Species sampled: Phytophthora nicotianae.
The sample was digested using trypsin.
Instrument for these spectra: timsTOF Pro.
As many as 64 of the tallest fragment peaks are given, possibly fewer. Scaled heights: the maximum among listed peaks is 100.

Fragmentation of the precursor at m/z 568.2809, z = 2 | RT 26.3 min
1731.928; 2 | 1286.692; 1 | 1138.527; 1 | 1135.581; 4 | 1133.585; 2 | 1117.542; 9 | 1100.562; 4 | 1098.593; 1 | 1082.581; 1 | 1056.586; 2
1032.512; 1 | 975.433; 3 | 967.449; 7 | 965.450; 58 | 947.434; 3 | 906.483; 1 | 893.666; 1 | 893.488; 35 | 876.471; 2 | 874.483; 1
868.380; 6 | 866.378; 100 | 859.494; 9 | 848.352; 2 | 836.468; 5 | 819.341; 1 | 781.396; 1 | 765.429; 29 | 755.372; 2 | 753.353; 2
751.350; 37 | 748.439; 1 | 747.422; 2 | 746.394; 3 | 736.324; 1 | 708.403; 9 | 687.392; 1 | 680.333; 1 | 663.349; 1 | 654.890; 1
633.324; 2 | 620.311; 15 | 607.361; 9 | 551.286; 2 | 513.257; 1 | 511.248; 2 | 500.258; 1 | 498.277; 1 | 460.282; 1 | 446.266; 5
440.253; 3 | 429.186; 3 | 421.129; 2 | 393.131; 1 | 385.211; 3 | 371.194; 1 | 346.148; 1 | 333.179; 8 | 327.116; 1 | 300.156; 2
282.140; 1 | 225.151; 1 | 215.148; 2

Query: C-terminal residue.
Lysine (K)

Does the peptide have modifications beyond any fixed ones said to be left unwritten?
Yes. To be listed: propionamide on C6.

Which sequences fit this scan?
GLVDMC[Propionamide]IGEK (confidence 0.90)

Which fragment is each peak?
* 300.16 = int(IGE)
* 333.18 = y3
* 346.15 = int(VDM)
* 385.21 = b4
* 446.27 = y4
* 620.31 = y5
* 751.35 = y6
* 866.38 = y7
* 947.43 = y8-18
* 965.45 = y8